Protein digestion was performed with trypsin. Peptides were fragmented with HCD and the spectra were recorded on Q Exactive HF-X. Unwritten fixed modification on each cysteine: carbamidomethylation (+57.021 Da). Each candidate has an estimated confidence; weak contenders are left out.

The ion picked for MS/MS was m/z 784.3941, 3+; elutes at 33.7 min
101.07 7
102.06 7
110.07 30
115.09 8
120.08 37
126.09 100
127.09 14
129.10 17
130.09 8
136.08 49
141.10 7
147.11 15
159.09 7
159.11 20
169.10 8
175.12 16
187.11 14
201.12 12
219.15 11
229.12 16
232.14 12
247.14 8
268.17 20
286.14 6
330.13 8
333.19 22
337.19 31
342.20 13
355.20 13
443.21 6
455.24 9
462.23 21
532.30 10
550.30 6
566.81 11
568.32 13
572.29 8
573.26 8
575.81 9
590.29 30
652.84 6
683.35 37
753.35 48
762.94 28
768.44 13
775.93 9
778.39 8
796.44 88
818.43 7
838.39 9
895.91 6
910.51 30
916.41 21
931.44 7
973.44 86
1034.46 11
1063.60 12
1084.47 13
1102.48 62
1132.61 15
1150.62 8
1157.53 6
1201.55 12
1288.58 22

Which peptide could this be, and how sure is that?
FVAHLDLPK(+42.01)SVEGYYQETGR
Estimated confidence: confident

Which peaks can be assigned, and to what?
immonium K(ac)-NH3 126.09
b7 796.44
y8 973.44
y9 1102.48
immonium Y 136.08
y6 753.35
b6 683.35
immonium F 120.08
int PK(+42.01)S-H2O 337.19
immonium H 110.07
y5 590.29
y3 333.19
y11 1288.58
y4 462.23
y7 916.41
int PK(+42.01) 268.17
int SV-CO 159.11
y1 175.12
int LD 229.12
b10-H2O 1132.61
int SV 187.11
y9-H2O 1084.47
int PK(+42.01)S 355.20
int LDL 342.20
b5 568.32
a7 768.44
b9 1063.60
y10 1201.55
y2 232.14
int LD-CO 201.12
a2 219.15
b10-H2O++ 566.81
b9++ 532.30
b10++ 575.81
b4 455.24
b10 1150.62
y5-NH3 573.26
int SV-H2O 169.10
b2 247.14
immonium Q 101.07
immonium E 102.06
int VEG 286.14

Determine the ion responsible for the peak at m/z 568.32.
m/z 568.32 is labelled b5, which refers to the first 5 residues (FVAHL), charge 1+.

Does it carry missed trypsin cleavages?
Zero missed sites.

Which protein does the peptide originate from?
DNA helicase RecQ (SCO4577, Q9XAR9), residues 318 to 337.